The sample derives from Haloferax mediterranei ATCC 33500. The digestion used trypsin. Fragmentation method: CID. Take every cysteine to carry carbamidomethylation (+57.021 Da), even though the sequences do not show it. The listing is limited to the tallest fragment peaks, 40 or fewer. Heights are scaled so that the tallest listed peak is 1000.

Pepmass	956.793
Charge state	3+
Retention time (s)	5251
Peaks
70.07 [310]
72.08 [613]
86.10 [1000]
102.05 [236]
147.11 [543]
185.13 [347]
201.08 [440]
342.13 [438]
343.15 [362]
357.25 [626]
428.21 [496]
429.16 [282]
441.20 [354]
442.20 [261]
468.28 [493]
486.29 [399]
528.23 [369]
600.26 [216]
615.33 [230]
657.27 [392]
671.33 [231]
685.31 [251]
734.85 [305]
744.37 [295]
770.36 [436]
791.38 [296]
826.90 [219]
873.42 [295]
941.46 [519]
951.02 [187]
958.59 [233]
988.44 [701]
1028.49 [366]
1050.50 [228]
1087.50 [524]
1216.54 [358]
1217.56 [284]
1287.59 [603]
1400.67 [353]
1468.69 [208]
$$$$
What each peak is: 147.11: y1 +K, 357.25: y3 +PI, 486.29: y4 +E, 615.33: y5 +E, 744.37: y6 +E, 873.42: y7 +E, 988.44: y8 +D, 1087.50: y9 +V, 1216.54: y10 +E, 1287.59: y11 +A, 1400.67: y12 +I, 428.21: b5, 657.27: b7 +ND, 770.36: b8 +I, 941.46: b9 +K(carb), 1028.49: b10 +S, 685.31: b13++ +PDE, 1468.69: b14 +V, 734.85: b14++, 791.38: b15++ +I, 826.90: b16++ +A, 468.28: y4-H2O, 600.26: y10-NH3++, 201.08: internal AE, 342.13: internal PDE, 429.16: internal SPDE, 70.07: imm. P, 72.08: imm. V, 86.10: imm. L/I, 102.05: imm. E
Possible identities:
  AGAEVNDIK(carb)SPDEVIAEVDEEEEPIK (90%)
Modifications: carbamylation on K9 | Share of listed intensity explained: 81% | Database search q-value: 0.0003 | Protein: Phosphoesterase (hflC, I3R2N0) | Protein's organism: Haloferax mediterranei | Stretches of unproven order: A1-V5, N6-D7, P11-E13, P24-I25